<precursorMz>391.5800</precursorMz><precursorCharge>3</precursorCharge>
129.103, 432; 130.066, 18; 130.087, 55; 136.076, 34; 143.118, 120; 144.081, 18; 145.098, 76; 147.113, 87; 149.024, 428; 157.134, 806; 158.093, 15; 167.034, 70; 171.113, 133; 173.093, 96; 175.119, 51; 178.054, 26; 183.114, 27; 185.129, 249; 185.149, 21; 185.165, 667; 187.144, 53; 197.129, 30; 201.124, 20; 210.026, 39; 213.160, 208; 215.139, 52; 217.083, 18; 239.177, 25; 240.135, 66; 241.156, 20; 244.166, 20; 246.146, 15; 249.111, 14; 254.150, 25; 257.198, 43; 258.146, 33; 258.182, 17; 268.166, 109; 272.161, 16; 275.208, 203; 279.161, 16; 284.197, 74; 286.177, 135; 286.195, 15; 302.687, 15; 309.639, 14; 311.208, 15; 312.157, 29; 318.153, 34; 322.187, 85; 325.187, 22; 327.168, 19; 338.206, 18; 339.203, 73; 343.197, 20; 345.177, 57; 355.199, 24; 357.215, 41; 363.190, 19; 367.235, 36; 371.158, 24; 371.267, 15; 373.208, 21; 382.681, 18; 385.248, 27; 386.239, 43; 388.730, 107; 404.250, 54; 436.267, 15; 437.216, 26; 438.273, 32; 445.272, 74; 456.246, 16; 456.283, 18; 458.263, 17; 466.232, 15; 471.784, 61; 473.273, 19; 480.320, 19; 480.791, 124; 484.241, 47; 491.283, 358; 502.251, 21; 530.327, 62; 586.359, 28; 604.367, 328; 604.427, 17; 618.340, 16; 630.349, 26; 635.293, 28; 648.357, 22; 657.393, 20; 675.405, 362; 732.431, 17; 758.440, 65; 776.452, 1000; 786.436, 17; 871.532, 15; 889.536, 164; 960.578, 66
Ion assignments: 776.452 is y7, 157.134 is internal AI-CO, 185.165 is a2, 129.103 is y1-H2O, 675.405 is y6, 491.283 is y4, 604.367 is y5, 185.129 is internal AI, 213.160 is b2, 275.208 is y2, 889.536 is y8, 286.177 is internal AIT, 171.113 is internal VA, 480.791 is y9(2+), 143.118 is internal VA-CO, 268.166 is internal AIT-H2O, 388.730 is y7(2+), 173.093 is internal TA, 147.113 is y1, 145.098 is internal TA-CO, 284.197 is b3, 445.272 is y8(2+), 960.578 is y9, 240.135 is internal EK-H2O, 758.440 is y7-H2O, 530.327 is y10(2+), 471.784 is y9-H2O(2+), 345.177 is internal SEK, 130.087 is y1-NH3, 404.250 is y3, 187.144 is internal IT-CO, 215.139 is internal IT, 257.198 is y2-H2O, 386.239 is y3-H2O, 357.215 is internal AITA, 258.146 is internal EK, 197.129 is internal IT-H2O, 586.359 is y5-H2O, 183.114 is internal LS-H2O, 385.248 is internal VAIT, 254.150 is internal ALS-H2O, 373.208 is internal TALS, 657.393 is y6-H2O, 201.124 is internal LS, 480.320 is b5-H2O, 327.168 is internal SEK-H2O, 473.273 is y4-H2O, 338.206 is y6(2+), 217.083 is internal SE, 458.263 is internal LSEK, 258.182 is y2-NH3, 272.161 is internal ALS, 871.532 is y8-H2O, 246.146 is y4(2+), 302.687 is y5(2+), 436.267 is y8-H2O(2+)
Candidates, best first: {"IVAITALSEKK": 0.99}
Chemical formula: C53H97N13O16; Theoretical neutral mass: 1171.7176 Da; Matched intensity: 82%; Bonds covered: 10 of 10; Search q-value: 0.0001; From protein: Cytochrome f (petA, P23577); Residues: 210-220; Taxon: Chlamydomonas reinhardtii; Precursor neutral mass: 1171.718 Da

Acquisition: The sample was taken from Chlamydomonas reinhardtii. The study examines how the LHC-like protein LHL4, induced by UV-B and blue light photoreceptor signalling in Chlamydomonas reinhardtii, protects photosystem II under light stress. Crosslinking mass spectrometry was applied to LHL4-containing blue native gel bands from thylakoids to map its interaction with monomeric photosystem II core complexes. Digest: trypsin. Measurements were performed with Orbitrap Exploris 480 as the instrument.